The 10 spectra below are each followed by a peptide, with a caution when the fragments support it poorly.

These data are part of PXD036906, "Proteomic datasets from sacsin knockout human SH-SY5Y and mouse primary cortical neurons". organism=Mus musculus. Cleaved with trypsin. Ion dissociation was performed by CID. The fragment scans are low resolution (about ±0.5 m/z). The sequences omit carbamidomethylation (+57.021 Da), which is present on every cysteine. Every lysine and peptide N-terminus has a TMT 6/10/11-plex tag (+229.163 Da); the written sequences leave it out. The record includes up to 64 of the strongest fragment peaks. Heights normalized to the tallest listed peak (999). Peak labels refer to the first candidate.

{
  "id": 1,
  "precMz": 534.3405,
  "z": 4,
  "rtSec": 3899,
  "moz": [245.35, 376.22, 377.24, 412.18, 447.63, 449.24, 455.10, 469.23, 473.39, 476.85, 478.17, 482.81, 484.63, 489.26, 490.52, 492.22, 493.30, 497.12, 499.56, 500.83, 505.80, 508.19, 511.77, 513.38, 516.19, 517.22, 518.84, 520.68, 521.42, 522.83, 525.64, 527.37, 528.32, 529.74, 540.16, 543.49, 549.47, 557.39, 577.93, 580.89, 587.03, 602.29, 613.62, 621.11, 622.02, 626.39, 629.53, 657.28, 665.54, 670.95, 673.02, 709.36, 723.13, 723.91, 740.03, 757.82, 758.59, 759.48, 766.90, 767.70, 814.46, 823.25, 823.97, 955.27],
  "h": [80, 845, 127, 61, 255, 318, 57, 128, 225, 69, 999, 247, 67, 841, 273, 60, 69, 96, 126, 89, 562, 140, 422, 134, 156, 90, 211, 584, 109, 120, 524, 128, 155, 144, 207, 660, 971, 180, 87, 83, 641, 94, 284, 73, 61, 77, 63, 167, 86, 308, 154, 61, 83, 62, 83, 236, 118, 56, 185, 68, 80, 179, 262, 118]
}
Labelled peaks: none
Proposed peptide: unassigned

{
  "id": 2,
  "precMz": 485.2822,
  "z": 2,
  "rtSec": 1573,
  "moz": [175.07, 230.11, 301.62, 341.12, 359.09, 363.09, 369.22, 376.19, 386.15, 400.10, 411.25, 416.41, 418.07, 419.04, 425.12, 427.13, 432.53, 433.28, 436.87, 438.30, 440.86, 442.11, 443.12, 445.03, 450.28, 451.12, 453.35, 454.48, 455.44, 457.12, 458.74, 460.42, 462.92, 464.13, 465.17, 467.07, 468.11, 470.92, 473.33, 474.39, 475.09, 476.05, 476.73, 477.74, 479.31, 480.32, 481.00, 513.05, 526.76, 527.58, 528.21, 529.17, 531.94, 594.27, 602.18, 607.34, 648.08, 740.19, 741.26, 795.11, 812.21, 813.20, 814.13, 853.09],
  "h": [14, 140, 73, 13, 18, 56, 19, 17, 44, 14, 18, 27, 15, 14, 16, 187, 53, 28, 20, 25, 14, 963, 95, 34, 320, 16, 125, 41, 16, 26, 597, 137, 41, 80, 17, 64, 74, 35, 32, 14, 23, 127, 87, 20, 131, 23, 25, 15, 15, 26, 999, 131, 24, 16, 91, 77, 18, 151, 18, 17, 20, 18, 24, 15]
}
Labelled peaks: none
Proposed peptide: unassigned

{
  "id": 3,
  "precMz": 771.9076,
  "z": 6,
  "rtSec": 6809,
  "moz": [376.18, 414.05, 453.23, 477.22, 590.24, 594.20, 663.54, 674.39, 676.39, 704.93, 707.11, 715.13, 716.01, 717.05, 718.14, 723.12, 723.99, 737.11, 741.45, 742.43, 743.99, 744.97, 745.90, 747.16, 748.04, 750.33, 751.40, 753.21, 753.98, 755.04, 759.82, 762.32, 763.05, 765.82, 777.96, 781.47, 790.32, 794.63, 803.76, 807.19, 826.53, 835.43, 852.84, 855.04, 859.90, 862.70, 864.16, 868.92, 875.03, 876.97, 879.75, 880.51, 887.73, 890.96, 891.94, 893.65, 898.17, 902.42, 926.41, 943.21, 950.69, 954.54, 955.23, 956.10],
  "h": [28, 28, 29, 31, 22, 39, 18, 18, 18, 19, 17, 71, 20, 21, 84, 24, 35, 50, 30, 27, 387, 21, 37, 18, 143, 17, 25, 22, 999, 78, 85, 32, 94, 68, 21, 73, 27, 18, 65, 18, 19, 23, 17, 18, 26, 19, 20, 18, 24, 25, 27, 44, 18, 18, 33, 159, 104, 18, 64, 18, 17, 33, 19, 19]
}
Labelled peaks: none
Proposed peptide: no reliable match

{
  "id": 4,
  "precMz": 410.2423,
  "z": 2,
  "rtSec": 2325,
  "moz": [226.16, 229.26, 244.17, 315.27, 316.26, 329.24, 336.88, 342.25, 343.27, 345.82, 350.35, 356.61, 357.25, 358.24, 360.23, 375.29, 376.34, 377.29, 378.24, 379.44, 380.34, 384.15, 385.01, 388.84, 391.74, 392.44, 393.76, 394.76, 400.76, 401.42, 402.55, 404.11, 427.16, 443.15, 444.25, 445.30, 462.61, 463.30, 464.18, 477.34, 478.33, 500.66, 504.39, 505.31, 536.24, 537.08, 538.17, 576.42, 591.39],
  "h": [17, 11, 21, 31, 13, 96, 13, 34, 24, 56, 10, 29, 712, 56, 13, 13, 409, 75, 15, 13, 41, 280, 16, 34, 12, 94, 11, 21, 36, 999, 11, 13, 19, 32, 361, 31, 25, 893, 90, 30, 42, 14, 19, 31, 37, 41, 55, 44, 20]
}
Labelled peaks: none
Proposed peptide: unassigned

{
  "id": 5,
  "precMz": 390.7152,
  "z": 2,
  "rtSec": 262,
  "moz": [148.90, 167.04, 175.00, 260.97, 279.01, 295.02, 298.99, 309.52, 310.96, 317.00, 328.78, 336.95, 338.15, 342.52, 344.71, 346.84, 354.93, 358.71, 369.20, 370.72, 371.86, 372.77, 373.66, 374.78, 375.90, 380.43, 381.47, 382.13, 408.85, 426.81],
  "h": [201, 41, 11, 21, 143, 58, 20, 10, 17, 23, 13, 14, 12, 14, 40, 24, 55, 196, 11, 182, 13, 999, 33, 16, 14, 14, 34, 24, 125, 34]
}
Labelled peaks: none
Proposed peptide: unidentified

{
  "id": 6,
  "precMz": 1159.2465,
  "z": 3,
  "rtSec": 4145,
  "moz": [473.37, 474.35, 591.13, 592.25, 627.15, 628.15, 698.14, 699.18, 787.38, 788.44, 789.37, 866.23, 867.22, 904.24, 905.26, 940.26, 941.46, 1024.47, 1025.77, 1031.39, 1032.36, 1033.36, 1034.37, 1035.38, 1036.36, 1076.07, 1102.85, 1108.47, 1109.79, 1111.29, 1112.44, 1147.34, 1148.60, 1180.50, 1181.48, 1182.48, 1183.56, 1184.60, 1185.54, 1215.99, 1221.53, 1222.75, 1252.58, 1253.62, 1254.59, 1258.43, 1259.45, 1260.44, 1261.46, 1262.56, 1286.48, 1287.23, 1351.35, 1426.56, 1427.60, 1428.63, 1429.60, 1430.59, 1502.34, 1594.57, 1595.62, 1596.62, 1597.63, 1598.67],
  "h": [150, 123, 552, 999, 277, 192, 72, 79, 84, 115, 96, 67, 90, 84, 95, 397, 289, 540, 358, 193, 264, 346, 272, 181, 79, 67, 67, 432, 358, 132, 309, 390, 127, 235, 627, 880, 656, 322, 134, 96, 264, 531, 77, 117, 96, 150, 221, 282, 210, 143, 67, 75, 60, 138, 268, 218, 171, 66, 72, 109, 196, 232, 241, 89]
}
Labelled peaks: none
Proposed peptide: no reliable match

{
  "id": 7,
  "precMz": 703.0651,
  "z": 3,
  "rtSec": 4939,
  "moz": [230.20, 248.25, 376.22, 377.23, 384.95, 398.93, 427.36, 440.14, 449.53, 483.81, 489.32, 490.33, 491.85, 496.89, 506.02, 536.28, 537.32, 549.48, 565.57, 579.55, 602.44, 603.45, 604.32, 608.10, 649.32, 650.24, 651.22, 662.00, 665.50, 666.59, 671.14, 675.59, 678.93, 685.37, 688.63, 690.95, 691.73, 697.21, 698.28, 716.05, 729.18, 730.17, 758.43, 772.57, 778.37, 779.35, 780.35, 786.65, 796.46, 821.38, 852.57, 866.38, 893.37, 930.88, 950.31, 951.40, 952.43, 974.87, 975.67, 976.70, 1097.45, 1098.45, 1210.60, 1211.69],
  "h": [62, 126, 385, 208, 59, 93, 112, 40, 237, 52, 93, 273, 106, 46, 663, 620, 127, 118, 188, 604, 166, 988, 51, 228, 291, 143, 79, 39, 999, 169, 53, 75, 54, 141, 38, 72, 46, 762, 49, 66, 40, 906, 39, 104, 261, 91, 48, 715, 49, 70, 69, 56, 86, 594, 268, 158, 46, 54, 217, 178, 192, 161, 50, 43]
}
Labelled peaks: none
Proposed peptide: unidentified

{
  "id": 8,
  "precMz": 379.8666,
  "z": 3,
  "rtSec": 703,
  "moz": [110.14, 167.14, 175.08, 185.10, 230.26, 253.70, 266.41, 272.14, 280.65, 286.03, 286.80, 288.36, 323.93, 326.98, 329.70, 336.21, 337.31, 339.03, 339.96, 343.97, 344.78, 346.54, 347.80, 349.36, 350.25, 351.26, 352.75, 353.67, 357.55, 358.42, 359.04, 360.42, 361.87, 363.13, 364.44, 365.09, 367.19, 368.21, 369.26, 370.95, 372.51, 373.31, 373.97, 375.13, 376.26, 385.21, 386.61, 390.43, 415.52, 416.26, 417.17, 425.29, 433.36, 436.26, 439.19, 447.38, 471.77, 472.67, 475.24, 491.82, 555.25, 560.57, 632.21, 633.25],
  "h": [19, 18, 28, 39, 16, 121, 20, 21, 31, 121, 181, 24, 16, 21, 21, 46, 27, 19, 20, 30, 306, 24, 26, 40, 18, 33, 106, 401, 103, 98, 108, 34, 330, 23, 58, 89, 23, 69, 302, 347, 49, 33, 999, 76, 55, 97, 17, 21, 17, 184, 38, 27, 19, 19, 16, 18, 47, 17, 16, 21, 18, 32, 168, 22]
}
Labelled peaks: 175.08: y1; 272.14: y2; 369.26: y3; 253.70: y4^2; 361.87: y6^2; 416.26: b2; 632.21: b4; 385.21: b5^2; 351.26: y3-18; 352.75: y6-18^2; 373.97: parent-18^3; 417.17: b2 M+1; 633.25: b4 M+1
Proposed peptide: ADTDHPPR
Posterior probability: 50%
Runners-up: none in contention

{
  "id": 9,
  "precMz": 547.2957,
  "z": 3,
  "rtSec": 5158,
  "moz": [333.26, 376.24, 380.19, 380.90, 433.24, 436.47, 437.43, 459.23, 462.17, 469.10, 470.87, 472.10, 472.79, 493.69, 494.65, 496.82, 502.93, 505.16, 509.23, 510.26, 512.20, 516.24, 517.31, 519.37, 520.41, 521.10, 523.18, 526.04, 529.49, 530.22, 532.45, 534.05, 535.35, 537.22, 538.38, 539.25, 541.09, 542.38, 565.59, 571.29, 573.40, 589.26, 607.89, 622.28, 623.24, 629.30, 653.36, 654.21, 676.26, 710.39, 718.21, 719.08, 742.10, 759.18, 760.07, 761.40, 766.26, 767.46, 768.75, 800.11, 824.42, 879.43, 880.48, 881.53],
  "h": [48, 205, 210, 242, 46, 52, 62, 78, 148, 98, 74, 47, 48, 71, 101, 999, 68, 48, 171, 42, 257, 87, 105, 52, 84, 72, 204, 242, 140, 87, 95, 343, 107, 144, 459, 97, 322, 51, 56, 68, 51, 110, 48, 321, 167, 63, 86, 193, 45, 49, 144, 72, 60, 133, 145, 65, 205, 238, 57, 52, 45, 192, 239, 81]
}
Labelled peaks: none
Proposed peptide: none found

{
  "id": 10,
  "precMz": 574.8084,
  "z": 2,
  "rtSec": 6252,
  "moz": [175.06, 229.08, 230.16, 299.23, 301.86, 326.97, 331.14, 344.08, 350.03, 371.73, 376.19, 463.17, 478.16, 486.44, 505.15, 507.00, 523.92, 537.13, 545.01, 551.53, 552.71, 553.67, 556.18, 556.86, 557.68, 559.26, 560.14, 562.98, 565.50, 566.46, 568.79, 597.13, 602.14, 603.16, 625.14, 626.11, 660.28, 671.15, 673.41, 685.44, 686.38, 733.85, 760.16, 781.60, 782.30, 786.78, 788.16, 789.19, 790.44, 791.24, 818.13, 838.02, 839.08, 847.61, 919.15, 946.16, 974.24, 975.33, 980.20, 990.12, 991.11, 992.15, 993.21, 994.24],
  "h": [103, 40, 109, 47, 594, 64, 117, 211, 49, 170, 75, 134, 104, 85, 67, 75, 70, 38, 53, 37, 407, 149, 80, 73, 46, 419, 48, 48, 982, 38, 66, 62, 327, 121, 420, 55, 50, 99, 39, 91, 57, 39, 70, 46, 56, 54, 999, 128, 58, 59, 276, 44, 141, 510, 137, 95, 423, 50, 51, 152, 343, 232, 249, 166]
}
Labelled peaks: none
Proposed peptide: unknown